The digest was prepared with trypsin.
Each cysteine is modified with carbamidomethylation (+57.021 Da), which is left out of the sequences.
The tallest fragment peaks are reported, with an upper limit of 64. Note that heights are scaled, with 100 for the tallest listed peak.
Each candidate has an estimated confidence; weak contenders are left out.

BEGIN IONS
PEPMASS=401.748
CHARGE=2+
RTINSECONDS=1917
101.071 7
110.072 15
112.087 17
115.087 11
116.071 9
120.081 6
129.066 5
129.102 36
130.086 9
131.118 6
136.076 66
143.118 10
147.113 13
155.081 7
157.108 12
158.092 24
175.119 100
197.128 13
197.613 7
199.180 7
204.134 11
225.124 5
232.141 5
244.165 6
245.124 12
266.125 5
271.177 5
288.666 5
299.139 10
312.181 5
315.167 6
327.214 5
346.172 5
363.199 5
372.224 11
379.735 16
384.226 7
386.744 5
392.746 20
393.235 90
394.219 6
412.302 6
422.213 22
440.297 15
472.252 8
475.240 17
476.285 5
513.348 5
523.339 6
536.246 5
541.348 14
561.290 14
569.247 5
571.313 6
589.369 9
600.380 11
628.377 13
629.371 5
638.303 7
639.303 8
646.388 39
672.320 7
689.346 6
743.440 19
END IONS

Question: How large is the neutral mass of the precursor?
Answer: First m/z − 1.00728, then × 2: 801.481 Da.

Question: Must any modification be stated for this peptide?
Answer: No, nothing to report.

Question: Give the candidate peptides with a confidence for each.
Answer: RGLLTSR, 0.99

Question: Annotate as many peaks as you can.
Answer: immonium R-NH3 (112.087), y1-H2O (157.108), y1-NH3 (158.092), y1 (175.119), y2-NH3 (245.124), b5++ (271.177), b3 (327.214), y3-NH3 (346.172), y3 (363.199), parent-H2O++ (392.746), parent-NH3++ (393.235), a4 (412.302), b4 (440.297), y4 (476.285), a5 (513.348), b5-H2O (523.339), b5 (541.348), y5 (589.369), a6 (600.380), b6 (628.377), y6 (646.388)

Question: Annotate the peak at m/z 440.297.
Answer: m/z 440.297 is labelled b4, which refers to the first 4 residues (RGLL), charge 1+.